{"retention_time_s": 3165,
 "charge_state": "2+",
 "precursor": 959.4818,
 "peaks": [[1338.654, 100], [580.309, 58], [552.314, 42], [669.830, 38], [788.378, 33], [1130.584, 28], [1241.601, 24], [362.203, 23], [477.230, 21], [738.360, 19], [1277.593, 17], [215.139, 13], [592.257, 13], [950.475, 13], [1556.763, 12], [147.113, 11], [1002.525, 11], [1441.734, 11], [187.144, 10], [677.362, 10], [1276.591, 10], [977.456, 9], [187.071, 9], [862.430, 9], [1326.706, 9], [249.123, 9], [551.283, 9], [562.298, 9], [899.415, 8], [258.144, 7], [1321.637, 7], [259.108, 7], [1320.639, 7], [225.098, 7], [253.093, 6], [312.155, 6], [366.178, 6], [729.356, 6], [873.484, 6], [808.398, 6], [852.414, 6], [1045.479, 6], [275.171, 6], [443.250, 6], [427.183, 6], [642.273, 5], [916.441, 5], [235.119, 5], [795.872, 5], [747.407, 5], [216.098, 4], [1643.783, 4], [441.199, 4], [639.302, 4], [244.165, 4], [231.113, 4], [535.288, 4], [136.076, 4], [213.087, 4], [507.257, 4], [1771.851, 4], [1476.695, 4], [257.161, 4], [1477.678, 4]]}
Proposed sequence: TLLDHPPVEQPVDDSQK
Assignment confidence: 99%
Modifications: none
Theoretical neutral mass: 1916.9480 Da
Precursor mass error: +0.6 ppm
Share of listed intensity explained: 84%
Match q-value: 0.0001
Source protein: Coiled-coil protein (GL50803_00113677, A0A644F1V6)
Organism: Giardia intestinalis
Precursor neutral mass: 1916.949 Da
Stretches of unproven order: T1-L2, P7-V8, P11-V12
Ions assigned: 147.113 y1 | 275.171 y2 | 362.203 y3 | 477.230 y4 | 592.257 y5 | 788.378 y7 | 916.441 y8 | 1045.479 y9 | 1241.601 y11 | 1338.654 y12 | 669.830 y12 2+ | 738.360 y13 2+ | 795.872 y14 2+ | 852.414 y15 2+ | 215.139 b2 | 443.250 b4 | 580.309 b5 | 677.362 b6 | 873.484 b8 | 1002.525 b9 | 1130.584 b10 | 1326.706 b12 | 1441.734 b13 | 1556.763 b14 | 1643.783 b15 | 1771.851 b16 | 257.161 y2-H2O | 258.144 y2-NH3 | 899.415 y8-NH3 | 1320.639 y12-H2O | 1321.637 y12-NH3 | 729.356 y13-H2O 2+ | 562.298 b5-H2O | 187.144 a2 | 552.314 a5 | 950.475 precursor-H2O 2+ | 216.098 int SQ | 225.098 int DH-CO | 235.119 int HP | 253.093 int DH | 312.155 int PVD | 366.178 int LDH | 427.183 int PVDD | 551.283 int PPVEQ | 642.273 int PVDDSQ

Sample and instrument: Sample origin: Giardia lamblia ATCC 50803. Recorded for this sample: material: trophozoite cells; medium: TYI-S-33; strain: WB-C6; genotype: parental, metronidazole sensitive. Protein cleavage by trypsin. The mass spectrometer used was Q Exactive Plus, with HCD as the fragmentation method.